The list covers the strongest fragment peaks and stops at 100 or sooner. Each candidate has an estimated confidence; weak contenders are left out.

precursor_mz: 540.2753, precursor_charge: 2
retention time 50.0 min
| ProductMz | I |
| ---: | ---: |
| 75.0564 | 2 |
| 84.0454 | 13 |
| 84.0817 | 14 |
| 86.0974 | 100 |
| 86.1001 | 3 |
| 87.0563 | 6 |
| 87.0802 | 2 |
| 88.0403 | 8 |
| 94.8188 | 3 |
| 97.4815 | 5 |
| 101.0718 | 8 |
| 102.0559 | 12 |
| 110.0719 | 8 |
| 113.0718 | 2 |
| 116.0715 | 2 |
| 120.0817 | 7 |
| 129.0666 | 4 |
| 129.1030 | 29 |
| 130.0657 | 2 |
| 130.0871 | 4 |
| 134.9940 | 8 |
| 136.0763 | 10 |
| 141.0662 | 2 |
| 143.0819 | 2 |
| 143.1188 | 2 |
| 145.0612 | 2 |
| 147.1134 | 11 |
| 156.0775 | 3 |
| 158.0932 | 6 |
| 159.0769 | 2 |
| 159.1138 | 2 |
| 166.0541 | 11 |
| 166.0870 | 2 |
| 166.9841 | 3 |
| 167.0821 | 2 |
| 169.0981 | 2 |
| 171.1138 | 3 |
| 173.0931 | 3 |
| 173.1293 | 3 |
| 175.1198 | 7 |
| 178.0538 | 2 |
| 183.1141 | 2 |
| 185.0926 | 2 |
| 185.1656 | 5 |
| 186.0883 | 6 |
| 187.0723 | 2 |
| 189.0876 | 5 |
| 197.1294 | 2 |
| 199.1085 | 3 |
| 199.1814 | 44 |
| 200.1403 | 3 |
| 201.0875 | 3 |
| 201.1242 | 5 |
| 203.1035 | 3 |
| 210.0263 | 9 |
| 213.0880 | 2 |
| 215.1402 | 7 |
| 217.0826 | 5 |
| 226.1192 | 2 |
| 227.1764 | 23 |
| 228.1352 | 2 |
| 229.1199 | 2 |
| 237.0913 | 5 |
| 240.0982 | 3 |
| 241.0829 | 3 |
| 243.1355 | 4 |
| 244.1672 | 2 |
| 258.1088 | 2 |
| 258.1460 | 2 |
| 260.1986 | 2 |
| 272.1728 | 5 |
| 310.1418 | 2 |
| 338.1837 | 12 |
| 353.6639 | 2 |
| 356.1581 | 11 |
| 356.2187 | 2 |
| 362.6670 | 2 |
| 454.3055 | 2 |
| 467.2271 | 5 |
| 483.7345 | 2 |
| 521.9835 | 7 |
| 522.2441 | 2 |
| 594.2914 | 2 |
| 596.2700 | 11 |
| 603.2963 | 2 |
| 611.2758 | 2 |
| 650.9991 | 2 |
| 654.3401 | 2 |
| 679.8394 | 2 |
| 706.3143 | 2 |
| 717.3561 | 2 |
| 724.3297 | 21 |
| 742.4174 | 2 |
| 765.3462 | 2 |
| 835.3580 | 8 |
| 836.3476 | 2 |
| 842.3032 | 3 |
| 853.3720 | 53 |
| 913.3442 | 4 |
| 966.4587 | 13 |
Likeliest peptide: ILEQEEYR (confident, 99%)
Mods: none; Calculated monoisotopic mass: 1078.5295 Da; Precursor mass error: +6.1 ppm; Matched intensity: 56%; Bonds covered: 7 of 7; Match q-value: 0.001; Measured neutral mass: 1078.536 Da; Termini: one end was not made by the enzyme; Residues the ladder does not order: none
Annotation:
- y1, 175.1198
- y2, 338.1837
- y3, 467.2271
- y4, 596.2700
- y5, 724.3297
- y5++, 362.6670
- y6, 853.3720
- y7, 966.4587
- y7++, 483.7345
- b2, 227.1764
- b3, 356.2187
- y1-NH3, 158.0932
- y5-H2O, 706.3143
- y5-H2O++, 353.6639
- y6-H2O, 835.3580
- y6-NH3, 836.3476
- a2, 199.1814
- int(LE-CO), 215.1402
- int(EQ-H2O), 240.0982
- int(LE), 243.1355
- int(EQ), 258.1088
- immonium E-H2O, 84.0454
- immonium L/I, 86.0974
- immonium Q, 101.0718
- immonium E, 102.0559
- immonium Y, 136.0763

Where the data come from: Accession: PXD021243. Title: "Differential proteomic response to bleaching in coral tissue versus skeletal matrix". The sample: organism: Montipora capitata; material: skeletal matrix; treatment: non-bleached. The proteins were cleaved with trypsin. Run on Q Exactive, fragmented with HCD.